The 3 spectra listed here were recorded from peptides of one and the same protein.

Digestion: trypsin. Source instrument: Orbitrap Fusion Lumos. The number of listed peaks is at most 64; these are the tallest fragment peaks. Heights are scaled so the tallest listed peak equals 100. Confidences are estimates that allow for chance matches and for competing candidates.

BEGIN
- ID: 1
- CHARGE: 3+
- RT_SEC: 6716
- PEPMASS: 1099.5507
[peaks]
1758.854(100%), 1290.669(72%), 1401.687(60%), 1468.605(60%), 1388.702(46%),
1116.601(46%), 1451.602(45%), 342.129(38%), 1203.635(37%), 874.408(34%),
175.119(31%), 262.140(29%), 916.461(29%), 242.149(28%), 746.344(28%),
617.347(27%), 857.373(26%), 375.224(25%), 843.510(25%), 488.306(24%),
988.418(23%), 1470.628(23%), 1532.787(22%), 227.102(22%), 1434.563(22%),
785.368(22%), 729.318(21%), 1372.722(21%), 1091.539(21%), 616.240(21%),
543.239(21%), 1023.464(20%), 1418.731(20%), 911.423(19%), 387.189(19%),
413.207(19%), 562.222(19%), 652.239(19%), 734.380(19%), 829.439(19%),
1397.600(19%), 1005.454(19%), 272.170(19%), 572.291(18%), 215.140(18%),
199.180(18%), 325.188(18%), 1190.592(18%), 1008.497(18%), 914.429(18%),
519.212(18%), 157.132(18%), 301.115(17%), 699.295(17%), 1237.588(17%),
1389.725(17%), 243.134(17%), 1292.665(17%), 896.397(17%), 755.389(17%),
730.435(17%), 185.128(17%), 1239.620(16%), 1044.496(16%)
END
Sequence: NFGNEALQMYNDAIALIQSSGSEIIELIDK, 0.99
What each peak is: 157.132 is internal AL-CO, 185.128 is internal AL, 215.140 is internal EI-CO, 242.149 is internal LQ, 243.134 is internal EI, 262.140 is y(2), 301.115 is internal GNE, 375.224 is y(3), 488.306 is y(4), 562.222 is b(5), 616.240 is b(6)-NH3, 617.347 is y(5), 729.318 is b(7)-NH3, 730.435 is y(6), 746.344 is b(7), 843.510 is y(7), 857.373 is b(8)-NH3, 874.408 is b(8), 988.418 is b(9)-NH3, 1005.454 is b(9), 1116.601 is y(10), 1203.635 is y(11), 1290.669 is y(12), 1397.600 is b(12), 1401.687 is y(13)-NH3, 1418.731 is y(13), 1451.602 is b(13)-NH3, 1468.605 is b(13)

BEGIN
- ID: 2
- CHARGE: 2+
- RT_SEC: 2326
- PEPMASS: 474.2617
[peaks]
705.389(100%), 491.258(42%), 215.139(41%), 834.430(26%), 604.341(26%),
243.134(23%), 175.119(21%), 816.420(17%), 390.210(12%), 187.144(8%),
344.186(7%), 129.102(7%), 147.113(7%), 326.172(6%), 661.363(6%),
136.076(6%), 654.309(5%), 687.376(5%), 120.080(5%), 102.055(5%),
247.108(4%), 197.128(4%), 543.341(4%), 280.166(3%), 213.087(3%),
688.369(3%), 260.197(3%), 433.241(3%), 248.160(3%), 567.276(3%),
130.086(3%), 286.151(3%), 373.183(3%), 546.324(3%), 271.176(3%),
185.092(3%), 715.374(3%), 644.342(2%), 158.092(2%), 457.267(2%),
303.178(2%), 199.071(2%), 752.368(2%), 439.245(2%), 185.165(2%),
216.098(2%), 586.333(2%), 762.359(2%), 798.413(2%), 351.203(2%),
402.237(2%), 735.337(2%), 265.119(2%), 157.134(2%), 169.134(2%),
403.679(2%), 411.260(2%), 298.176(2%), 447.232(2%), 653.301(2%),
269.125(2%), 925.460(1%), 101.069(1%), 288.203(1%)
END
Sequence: LETLTSQR, 0.99
What each peak is: 102.055 is Imm-E, 158.092 is y(1)-NH3, 175.119 is y(1), 215.139 is a(2), 216.098 is internal SQ, 243.134 is b(2), 286.151 is y(2)-NH3, 303.178 is y(2), 326.172 is b(3)-H2O, 344.186 is b(3), 373.183 is y(3)-NH3, 390.210 is y(3), 457.267 is b(4), 491.258 is y(4), 586.333 is y(5)-H2O, 604.341 is y(5), 687.376 is y(6)-H2O, 688.369 is y(6)-NH3, 705.389 is y(6), 816.420 is y(7)-H2O, 834.430 is y(7)

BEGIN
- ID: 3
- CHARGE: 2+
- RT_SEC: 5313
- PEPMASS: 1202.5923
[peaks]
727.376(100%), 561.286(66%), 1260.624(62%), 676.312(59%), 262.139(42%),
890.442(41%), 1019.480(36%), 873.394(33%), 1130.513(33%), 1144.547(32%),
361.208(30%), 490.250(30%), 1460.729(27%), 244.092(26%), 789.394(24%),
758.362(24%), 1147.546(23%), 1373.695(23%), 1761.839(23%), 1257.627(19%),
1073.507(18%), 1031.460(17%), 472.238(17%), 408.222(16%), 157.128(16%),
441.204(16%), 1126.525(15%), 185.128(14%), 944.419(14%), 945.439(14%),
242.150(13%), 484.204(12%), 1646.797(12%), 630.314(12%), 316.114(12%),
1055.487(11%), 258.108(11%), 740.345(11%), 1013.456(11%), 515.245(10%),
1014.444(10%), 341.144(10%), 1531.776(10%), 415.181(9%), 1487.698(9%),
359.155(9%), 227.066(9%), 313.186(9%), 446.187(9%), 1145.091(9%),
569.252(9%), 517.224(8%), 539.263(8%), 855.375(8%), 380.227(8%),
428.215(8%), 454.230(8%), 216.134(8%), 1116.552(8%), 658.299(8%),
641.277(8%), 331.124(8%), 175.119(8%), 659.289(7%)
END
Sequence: AIQDSKDDASIIQETIDAEVDK, 0.99
What each peak is: 185.128 is b(2), 216.134 is internal SK, 242.150 is internal IQ, 244.092 is internal QD, 258.108 is internal QE, 262.139 is y(2), 313.186 is b(3), 316.114 is internal DAE, 331.124 is internal QDS, 359.155 is internal KDD, 361.208 is y(3), 415.181 is internal DAEV, 428.215 is b(4), 446.187 is internal DSKD, 472.238 is y(4)-H2O, 490.250 is y(4), 515.245 is b(5), 561.286 is y(5), 658.299 is y(6)-H2O, 659.289 is y(6)-NH3, 676.312 is y(6), 740.345 is b(7)-H2O, 758.362 is b(7), 789.394 is y(7), 855.375 is b(8)-H2O, 873.394 is b(8), 890.442 is y(8), 944.419 is b(9), 1013.456 is b(10)-H2O, 1014.444 is b(10)-NH3, 1019.480 is y(9), 1031.460 is b(10), 1116.552 is a(11), 1126.525 is b(11)-H2O, 1130.513 is y(10)-NH3, 1144.547 is b(11), 1147.546 is y(10), 1257.627 is b(12), 1260.624 is y(11), 1373.695 is y(12), 1460.729 is y(13), 1531.776 is y(14), 1646.797 is y(15), 1761.839 is y(16)

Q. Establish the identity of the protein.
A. MICOS complex subunit MIC60 (g.36590, A0A1B6F2J6, Cuerna arida).

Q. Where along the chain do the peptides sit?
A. NFGNEALQMYNDAIALIQSSGSEIIELIDK (203-232), LETLTSQR (375-382), AIQDSKDDASIIQETIDAEVDK (386-407).

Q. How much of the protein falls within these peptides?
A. The peptides include 60 of the 412 residues of the protein (15%).